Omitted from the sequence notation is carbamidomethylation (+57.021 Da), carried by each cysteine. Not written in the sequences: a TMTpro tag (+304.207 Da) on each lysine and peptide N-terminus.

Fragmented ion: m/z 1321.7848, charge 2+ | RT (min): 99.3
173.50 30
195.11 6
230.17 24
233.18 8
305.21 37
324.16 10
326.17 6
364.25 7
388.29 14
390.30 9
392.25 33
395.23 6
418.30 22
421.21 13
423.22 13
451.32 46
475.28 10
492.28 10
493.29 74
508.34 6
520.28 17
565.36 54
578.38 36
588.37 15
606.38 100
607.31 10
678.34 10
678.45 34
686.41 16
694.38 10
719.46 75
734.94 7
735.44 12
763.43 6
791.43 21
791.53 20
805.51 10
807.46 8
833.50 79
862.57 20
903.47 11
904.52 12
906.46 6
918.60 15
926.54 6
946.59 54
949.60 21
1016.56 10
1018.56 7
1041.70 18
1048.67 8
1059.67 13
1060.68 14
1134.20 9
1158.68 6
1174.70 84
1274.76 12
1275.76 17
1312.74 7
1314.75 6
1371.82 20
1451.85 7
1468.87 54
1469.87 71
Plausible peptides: {"STIINLLDPPPEVSALINK": "99%"}
Matched intensity: 79% | Cleavages seen: 17 of 18 | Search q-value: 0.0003 | Measured neutral mass: 2641.555 Da
Explained peaks:
* 606.38 = b3
* 1174.70 = b8
* 833.50 = b5
* 719.46 = b4
* 493.29 = b2
* 1469.87 = y11 isotope
* 946.59 = b6
* 565.36 = y2
* 1468.87 = y11
* 451.32 = y1
* 305.21 = cleaved tag
* 578.38 = a3
* 678.45 = y3
* 392.25 = b1
* 949.60 = y6
* 1371.82 = y10
* 862.57 = y5
* 791.53 = y4
* 520.28 = int. PPPEV
* 1275.76 = y9 isotope
* 686.41 = y10(2+)
* 918.60 = a6
* 588.37 = b3-H2O
* 1060.68 = b7 isotope
* 1059.67 = b7
* 423.22 = int. LDPP
* 421.21 = int. PPPE
* 1274.76 = y9
* 324.16 = int. PPE
* 607.31 = int. PPPEVS
* 475.28 = b2-H2O
* 805.51 = a5
* 1048.67 = y7
* 364.25 = a1
* 1451.85 = y11-NH3
* 734.94 = y11(2+)
* 195.11 = int. PP
* 326.17 = int. LDP

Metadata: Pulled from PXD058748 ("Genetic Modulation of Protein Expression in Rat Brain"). Origin (species): Rattus norvegicus. Conditions of this sample: material: whole brain. Proteins were cut into peptides with trypsin. Which instrument and fragmentation? Orbitrap Fusion and HCD.